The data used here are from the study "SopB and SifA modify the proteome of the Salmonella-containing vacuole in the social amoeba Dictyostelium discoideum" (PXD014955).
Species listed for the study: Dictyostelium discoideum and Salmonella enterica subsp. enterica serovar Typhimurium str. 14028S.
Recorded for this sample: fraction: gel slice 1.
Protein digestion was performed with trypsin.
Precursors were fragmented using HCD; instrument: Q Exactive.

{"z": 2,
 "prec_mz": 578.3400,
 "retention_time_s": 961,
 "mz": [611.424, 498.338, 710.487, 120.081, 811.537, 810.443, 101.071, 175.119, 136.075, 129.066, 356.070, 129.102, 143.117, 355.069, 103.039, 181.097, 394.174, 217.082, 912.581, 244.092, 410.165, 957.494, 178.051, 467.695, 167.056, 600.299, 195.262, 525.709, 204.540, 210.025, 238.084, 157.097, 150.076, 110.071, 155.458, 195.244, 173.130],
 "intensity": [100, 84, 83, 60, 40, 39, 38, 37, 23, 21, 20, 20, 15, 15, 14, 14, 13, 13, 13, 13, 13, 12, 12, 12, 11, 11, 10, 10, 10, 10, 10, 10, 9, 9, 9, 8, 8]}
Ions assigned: 175.12 [y1 +R], 498.34 [y4 +PLL], 611.42 [y5 +L], 710.49 [y6 +V], 811.54 [y7 +T], 912.58 [y8 +T], 129.07 [b2 +GA], 244.09 [b3 +D], 101.07 [a2], 217.08 [int. DT]
Top hit: GADTTVLPLLR
Est. probability: 99%
Mods: none
Cleavages seen: 7 of 10
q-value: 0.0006
Protein: Phospholipid-transporting ATPase (DDB_G0269380, Q55E61)
Order not shown by the fragments: G1-A2, P8-L10